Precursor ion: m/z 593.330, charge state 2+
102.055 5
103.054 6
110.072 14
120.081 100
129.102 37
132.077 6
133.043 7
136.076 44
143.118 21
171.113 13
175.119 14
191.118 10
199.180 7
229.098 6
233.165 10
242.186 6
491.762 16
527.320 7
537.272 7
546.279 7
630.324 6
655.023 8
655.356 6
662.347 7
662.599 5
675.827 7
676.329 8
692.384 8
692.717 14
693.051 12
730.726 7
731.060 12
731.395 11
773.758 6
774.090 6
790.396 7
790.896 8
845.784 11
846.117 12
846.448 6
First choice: C[Pyro-carbamidomethyl]IEDLKLLAK [0.35]
Precursor neutral mass: 1184.645 Da
Peak annotations: E immonium (102.055); y1-H2O+ (129.102); a2+ (229.098)

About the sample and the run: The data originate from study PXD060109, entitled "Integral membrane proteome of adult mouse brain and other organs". Sample origin: Mus musculus. The sample: genotype: wild type; material: bladder; extract: integral membrane fraction (carbonate-extracted); time: adult. Digest: trypsin.